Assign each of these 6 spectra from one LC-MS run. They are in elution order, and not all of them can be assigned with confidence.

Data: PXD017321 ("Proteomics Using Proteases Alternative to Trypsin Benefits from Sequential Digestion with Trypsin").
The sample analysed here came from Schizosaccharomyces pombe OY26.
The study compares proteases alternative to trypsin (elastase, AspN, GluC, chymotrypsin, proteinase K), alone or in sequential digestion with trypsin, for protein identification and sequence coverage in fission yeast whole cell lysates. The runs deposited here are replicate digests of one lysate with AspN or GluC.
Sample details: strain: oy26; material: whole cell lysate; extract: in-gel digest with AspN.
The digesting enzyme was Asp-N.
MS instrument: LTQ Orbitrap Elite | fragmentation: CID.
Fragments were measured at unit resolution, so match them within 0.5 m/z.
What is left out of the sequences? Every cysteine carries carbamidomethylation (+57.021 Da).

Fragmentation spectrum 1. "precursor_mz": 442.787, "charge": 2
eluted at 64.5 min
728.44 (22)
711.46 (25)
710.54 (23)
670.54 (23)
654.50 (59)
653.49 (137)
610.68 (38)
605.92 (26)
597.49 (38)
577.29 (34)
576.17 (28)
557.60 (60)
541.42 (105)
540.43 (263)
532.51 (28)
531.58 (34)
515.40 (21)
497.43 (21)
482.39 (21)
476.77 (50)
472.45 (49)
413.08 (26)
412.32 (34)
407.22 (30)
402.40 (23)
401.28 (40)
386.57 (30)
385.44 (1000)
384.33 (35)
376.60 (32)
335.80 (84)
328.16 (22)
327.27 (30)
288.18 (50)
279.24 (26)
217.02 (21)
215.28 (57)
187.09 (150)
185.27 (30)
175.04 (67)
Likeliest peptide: DVILRLR
Match confidence: 90%
Interpreted peaks:
728.44 (22) unknown
711.46 (25) unknown
710.54 (23) b(6)
670.54 (23) y(5)
654.50 (59) y(5)-NH3 M+1
653.49 (137) y(5)-NH3
610.68 (38) unknown
605.92 (26) unknown
597.49 (38) b(5)
577.29 (34) unknown
576.17 (28) unknown
557.60 (60) y(4)
541.42 (105) y(4)-NH3 M+1
540.43 (263) y(4)-NH3
532.51 (28) unknown
531.58 (34) unknown
515.40 (21) unknown
497.43 (21) unknown
482.39 (21) unknown
476.77 (50) unknown
472.45 (49) unknown
413.08 (26) unknown
412.32 (34) unknown
407.22 (30) unknown
402.40 (23) unknown
401.28 (40) unknown
386.57 (30) unknown
385.44 (1000) y(6) 2+
384.33 (35) unknown
376.60 (32) unknown
335.80 (84) y(5) 2+
328.16 (22) unknown
327.27 (30) unknown
288.18 (50) y(2)
279.24 (26) unknown
217.02 (21) unknown
215.28 (57) b(2)
187.09 (150) a(2)
185.27 (30) unknown
175.04 (67) unknown

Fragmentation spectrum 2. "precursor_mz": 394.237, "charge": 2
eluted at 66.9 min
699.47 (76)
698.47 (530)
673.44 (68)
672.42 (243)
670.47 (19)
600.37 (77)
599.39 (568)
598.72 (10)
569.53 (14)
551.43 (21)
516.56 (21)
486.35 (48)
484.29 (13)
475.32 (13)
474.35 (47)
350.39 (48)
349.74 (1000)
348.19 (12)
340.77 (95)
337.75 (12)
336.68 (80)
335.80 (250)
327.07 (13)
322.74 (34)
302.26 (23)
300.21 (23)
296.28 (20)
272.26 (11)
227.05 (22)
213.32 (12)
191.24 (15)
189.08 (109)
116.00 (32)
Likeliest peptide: DRTLLVA
Match confidence: 65%
Other candidates: DTRILAV (confidence 25%)
Interpreted peaks for the leading candidate:
699.47 (76) b(6) M+1
698.47 (530) b(6)
673.44 (68) y(6) M+1
672.42 (243) y(6)
670.47 (19) unknown
600.37 (77) b(5) M+1
599.39 (568) b(5)
598.72 (10) unknown
569.53 (14) unknown
551.43 (21) unknown
516.56 (21) unknown
486.35 (48) b(4)
484.29 (13) unknown
475.32 (13) unknown
474.35 (47) unknown
350.39 (48) unknown
349.74 (1000) b(6) 2+
348.19 (12) unknown
340.77 (95) b(6)-H2O 2+
337.75 (12) unknown
336.68 (80) unknown
335.80 (250) unknown
327.07 (13) unknown
322.74 (34) unknown
302.26 (23) y(3)
300.21 (23) b(5) 2+
296.28 (20) unknown
272.26 (11) unknown
227.05 (22) unknown
213.32 (12) unknown
191.24 (15) unknown
189.08 (109) y(2)
116.00 (32) unknown

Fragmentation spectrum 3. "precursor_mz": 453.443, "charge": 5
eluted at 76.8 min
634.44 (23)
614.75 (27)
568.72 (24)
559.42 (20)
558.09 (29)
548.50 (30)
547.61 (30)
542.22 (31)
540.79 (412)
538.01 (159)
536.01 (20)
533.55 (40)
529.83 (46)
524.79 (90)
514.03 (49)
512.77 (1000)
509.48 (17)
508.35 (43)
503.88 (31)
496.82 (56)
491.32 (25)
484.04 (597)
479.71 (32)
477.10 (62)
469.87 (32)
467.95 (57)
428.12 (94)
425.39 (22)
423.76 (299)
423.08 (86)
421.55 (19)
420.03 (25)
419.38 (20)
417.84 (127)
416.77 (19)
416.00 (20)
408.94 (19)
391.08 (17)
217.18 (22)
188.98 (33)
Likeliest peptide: DTDGPRLLRGTEIRLFM(+15.99)KE
Match confidence: 80%
Other candidates: another sequence or form (confidence 20%)
Interpreted peaks:
634.44 (23) unknown
614.75 (27) unknown
568.72 (24) unknown
559.42 (20) unknown
558.09 (29) unknown
548.50 (30) unknown
547.61 (30) unknown
542.22 (31) unknown
540.79 (412) unknown
538.01 (159) unknown
536.01 (20) unknown
533.55 (40) unknown
529.83 (46) unknown
524.79 (90) unknown
514.03 (49) unknown
512.77 (1000) b(9) 2+
509.48 (17) unknown
508.35 (43) unknown
503.88 (31) unknown
496.82 (56) unknown
491.32 (25) unknown
484.04 (597) unknown
479.71 (32) unknown
477.10 (62) unknown
469.87 (32) unknown
467.95 (57) unknown
428.12 (94) unknown
425.39 (22) unknown
423.76 (299) unknown
423.08 (86) y(3)
421.55 (19) unknown
420.03 (25) unknown
419.38 (20) unknown
417.84 (127) unknown
416.77 (19) unknown
416.00 (20) unknown
408.94 (19) unknown
391.08 (17) unknown
217.18 (22) b(2)
188.98 (33) unknown

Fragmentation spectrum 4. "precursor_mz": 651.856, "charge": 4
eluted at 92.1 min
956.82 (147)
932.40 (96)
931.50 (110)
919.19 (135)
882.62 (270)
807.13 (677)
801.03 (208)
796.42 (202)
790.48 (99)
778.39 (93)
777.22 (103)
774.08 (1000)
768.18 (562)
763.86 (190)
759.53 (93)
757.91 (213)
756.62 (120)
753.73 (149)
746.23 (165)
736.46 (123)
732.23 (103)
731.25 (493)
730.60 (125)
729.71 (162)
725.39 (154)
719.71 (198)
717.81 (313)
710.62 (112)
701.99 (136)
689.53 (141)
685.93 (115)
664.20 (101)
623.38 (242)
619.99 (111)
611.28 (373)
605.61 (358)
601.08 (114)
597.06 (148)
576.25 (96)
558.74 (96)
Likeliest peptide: DAVESLKVYQTKIARILREENE
Match confidence: 90%
Interpreted peaks:
956.82 (147) unknown
932.40 (96) unknown
931.50 (110) y(15) 2+
919.19 (135) unknown
882.62 (270) unknown
807.13 (677) y(20) 3+
801.03 (208) unknown
796.42 (202) unknown
790.48 (99) unknown
778.39 (93) unknown
777.22 (103) unknown
774.08 (1000) b(14) 2+ or y(19) 3+
768.18 (562) unknown
763.86 (190) unknown
759.53 (93) unknown
757.91 (213) unknown
756.62 (120) unknown
753.73 (149) unknown
746.23 (165) unknown
736.46 (123) y(12) 2+
732.23 (103) unknown
731.25 (493) unknown
730.60 (125) unknown
729.71 (162) unknown
725.39 (154) unknown
719.71 (198) unknown
717.81 (313) unknown
710.62 (112) unknown
701.99 (136) unknown
689.53 (141) unknown
685.93 (115) y(11) 2+
664.20 (101) unknown
623.38 (242) unknown
619.99 (111) unknown
611.28 (373) unknown
605.61 (358) unknown
601.08 (114) unknown
597.06 (148) unknown
576.25 (96) unknown
558.74 (96) unknown

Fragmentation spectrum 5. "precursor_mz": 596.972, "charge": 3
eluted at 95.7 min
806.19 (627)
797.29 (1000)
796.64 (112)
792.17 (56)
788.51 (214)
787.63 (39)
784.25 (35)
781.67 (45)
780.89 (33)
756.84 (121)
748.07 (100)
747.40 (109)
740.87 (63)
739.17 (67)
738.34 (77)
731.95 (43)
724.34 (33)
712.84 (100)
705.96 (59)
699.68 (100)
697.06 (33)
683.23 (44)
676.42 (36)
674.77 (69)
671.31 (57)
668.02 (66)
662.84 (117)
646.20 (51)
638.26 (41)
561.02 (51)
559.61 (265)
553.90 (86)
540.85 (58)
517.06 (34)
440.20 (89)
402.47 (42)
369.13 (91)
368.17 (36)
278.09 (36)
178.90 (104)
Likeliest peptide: DIPHFKEVIIMSTVC
Match confidence: 75%
Other candidates: another sequence or form (confidence 25%)
Interpreted peaks:
806.19 (627) b(14) 2+
797.29 (1000) b(14)-H2O 2+ or b(14)-NH3 2+
796.64 (112) unknown
792.17 (56) unknown
788.51 (214) unknown
787.63 (39) unknown
784.25 (35) unknown
781.67 (45) unknown
780.89 (33) y(13) 2+
756.84 (121) b(13) 2+
748.07 (100) unknown
747.40 (109) b(13)-H2O 2+
740.87 (63) unknown
739.17 (67) unknown
738.34 (77) b(6)
731.95 (43) unknown
724.34 (33) unknown
712.84 (100) unknown
705.96 (59) b(12) 2+
699.68 (100) unknown
697.06 (33) unknown
683.23 (44) unknown
676.42 (36) unknown
674.77 (69) unknown
671.31 (57) unknown
668.02 (66) unknown
662.84 (117) b(11) 2+
646.20 (51) unknown
638.26 (41) unknown
561.02 (51) unknown
559.61 (265) unknown
553.90 (86) unknown
540.85 (58) unknown
517.06 (34) unknown
440.20 (89) unknown
402.47 (42) unknown
369.13 (91) unknown
368.17 (36) unknown
278.09 (36) y(2)
178.90 (104) y(1)

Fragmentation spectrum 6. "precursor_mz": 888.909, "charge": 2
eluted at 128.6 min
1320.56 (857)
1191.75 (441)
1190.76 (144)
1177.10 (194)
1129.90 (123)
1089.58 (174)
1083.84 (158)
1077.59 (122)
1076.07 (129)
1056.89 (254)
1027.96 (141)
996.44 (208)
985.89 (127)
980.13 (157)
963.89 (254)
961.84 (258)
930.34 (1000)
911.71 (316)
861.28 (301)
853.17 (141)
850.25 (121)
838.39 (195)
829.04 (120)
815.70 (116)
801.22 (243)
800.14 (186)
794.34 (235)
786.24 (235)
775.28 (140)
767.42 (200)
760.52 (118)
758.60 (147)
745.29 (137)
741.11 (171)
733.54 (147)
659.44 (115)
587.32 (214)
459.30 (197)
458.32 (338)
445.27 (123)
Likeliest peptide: DLENNFACLLEPENV
Match confidence: 70%
Other candidates: another sequence or form (confidence 30%)
Interpreted peaks:
1320.56 (857) unknown
1191.75 (441) y(10)
1190.76 (144) b(10)
1177.10 (194) unknown
1129.90 (123) unknown
1089.58 (174) unknown
1083.84 (158) unknown
1077.59 (122) b(9)
1076.07 (129) unknown
1056.89 (254) unknown
1027.96 (141) unknown
996.44 (208) unknown
985.89 (127) unknown
980.13 (157) unknown
963.89 (254) unknown
961.84 (258) unknown
930.34 (1000) unknown
911.71 (316) unknown
861.28 (301) unknown
853.17 (141) unknown
850.25 (121) unknown
838.39 (195) unknown
829.04 (120) unknown
815.70 (116) unknown
801.22 (243) unknown
800.14 (186) unknown
794.34 (235) unknown
786.24 (235) unknown
775.28 (140) unknown
767.42 (200) unknown
760.52 (118) unknown
758.60 (147) unknown
745.29 (137) unknown
741.11 (171) unknown
733.54 (147) b(6)
659.44 (115) unknown
587.32 (214) y(5)
459.30 (197) unknown
458.32 (338) y(4)
445.27 (123) unknown